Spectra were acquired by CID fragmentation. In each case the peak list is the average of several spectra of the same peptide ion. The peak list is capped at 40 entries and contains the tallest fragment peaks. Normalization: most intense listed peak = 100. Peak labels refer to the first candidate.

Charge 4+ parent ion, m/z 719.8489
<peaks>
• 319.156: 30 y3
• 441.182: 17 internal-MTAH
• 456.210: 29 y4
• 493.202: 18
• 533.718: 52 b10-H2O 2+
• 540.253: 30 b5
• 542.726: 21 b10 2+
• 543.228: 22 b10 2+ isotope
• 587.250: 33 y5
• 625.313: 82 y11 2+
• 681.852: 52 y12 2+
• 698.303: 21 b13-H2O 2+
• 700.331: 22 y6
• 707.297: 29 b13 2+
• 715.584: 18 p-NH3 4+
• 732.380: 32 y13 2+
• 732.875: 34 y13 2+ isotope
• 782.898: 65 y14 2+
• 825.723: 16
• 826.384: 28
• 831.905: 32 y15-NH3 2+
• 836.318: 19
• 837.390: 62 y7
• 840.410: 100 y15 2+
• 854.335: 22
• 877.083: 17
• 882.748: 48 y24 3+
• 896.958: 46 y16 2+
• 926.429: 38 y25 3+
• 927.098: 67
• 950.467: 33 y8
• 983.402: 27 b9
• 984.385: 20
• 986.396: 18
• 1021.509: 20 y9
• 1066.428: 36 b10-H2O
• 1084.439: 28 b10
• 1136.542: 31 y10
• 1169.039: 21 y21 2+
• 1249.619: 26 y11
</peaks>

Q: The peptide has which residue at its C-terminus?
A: Lysine, K.

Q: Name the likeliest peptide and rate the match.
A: VMTAHPDC(+57.02)ATLDTTILDALHIMHDGK
Confidence: very high

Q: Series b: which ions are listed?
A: b5, b9, b10 and b13.